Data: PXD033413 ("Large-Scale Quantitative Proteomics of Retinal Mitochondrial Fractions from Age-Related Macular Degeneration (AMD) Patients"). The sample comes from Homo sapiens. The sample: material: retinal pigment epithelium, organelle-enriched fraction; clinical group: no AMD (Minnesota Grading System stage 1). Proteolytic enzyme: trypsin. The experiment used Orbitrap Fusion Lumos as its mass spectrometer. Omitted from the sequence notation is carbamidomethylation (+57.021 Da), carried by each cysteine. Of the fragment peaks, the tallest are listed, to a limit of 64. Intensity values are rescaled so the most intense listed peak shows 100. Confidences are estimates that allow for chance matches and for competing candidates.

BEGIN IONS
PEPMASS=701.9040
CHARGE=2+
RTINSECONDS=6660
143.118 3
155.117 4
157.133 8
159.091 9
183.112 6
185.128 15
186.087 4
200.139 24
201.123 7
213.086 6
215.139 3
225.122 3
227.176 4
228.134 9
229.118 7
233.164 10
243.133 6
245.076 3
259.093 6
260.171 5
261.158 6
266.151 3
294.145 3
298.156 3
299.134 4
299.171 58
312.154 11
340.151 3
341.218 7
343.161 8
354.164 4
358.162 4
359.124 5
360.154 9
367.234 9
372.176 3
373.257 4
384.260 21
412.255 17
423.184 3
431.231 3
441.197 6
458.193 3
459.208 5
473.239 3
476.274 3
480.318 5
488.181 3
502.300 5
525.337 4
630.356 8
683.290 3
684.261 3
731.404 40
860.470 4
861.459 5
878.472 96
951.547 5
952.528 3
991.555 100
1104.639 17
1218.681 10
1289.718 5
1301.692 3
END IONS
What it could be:
1. LANILFTQELAR[Methyl]	probable, 85%
2. something unlisted	outside chance, 15%
Modified residues: methylation on R12
Molecular formula: C64H107N17O18
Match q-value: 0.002
Taxon: Homo sapiens
Order not fixed by the main ion series: A11-R12
Assigned peaks: 260.171: y2, 373.257: y3, 502.300: y4, 630.356: y5, 731.404: y6, 878.472: y7, 991.555: y8, 1104.639: y9, 1218.681: y10, 1289.718: y11, 185.128: b2, 299.171: b3, 412.255: b4, 525.337: b5, 431.231: y7-NH3++, 157.133: a2, 384.260: a4, 186.087: int AN, 200.139: int NI-CO, 215.139: int EL-CO, 225.122: int EL-H2O, 227.176: int IL, 228.134: int NI, 233.164: int LF-CO, 243.133: int EL, 261.158: int LF, 341.218: int NIL